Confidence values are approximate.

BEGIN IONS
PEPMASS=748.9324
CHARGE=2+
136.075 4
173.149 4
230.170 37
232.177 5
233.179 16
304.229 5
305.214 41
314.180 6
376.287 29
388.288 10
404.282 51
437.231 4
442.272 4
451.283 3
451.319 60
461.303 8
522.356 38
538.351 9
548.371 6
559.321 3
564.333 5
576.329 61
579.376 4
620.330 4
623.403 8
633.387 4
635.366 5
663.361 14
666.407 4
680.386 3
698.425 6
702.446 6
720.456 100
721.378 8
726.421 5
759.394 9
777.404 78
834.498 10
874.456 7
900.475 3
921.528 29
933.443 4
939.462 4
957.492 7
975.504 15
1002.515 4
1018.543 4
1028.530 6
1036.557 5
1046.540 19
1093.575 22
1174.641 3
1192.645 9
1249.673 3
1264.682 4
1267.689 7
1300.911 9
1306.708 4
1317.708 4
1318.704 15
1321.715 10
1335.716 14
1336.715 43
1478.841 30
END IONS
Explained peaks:
- y1 +K[+304.2071], 451.319
- y2 +A, 522.356
- y3 +T, 623.403
- y4 +P, 720.456
- y5 +N, 834.498
- y6 +S, 921.528
- y7 +D, 1036.557
- y8 +G, 1093.575
- b1 +[+304.2071]-V, 404.282
- b2 +G, 461.303
- b3 +D, 576.329
- b4 +S, 663.361
- b5 +N, 777.404
- b6 +P, 874.456
- b7 +T, 975.504
- b8 +A, 1046.540
- y4-H2O, 702.446
- y7-H2O, 1018.543
- b5-H2O, 759.394
- b7-H2O, 957.492
- b8-H2O, 1028.530
- a1, 376.287
- a4, 635.366
- tag ion, 305.214
Best candidate: [+304.2071]-VGDSNPTAK[+304.2071]
Conf.: firm
Other candidates: none
Monoisotopic mass: 1495.8492 Da
Mass error: +0.7 ppm
Bonds covered: 8 of 8
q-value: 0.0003
Stretches of unproven order: none

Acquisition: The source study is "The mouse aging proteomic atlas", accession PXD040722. The sample analysed here came from Mus musculus. Recorded for this sample: strain: C57BL/6J; genotype: wild type; mixed in run: ages 6, 15, 24 and 30 months. The enzyme used for digestion was trypsin. Instrument: Orbitrap Fusion Lumos.